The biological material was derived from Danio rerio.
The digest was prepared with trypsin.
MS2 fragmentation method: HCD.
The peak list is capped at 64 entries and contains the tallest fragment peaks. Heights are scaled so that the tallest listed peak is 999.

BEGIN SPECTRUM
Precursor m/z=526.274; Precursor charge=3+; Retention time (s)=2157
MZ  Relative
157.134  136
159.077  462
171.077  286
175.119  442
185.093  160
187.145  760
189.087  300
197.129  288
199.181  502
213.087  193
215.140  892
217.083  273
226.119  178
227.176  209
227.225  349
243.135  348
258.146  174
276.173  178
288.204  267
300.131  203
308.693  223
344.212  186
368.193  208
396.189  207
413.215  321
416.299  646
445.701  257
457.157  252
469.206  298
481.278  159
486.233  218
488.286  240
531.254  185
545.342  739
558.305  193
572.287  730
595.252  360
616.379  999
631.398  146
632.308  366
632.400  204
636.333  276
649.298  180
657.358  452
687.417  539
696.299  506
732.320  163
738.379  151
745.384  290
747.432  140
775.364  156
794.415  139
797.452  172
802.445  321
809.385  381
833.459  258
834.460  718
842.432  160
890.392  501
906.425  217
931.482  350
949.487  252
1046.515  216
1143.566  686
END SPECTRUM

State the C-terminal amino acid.
Lysine, written K.

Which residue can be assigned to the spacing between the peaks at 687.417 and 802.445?
The spacing comes out at 115.028. That corresponds to aspartate (D), residue mass 115.027.

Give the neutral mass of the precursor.
Using (m/z − 1.00728) × 3, the mass is 1575.800 Da.

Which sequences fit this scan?
TGFKPDEDAAELRK
P(correct): 99%
Competing matches: -

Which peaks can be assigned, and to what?
y3+	416.299
y4+	545.342
y5+	616.379
y5++	308.693
y6+	687.417
y6++	344.212
y7+	802.445
y8+	931.482
y9+	1046.515
y10+	1143.566
y10++	572.287
y11++	636.333
y13++	738.379
b2+	159.077
b7+	775.364
b8+	890.392
b8++	445.701
int PDED	457.157

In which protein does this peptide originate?
Annexin (anxa3b, Q5U369), residues 32 to 45.

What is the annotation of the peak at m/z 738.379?
You are looking at y13++ at m/z 738.379, which corresponds to the last 13 residues (GFKPDEDAAELRK), charge 2+.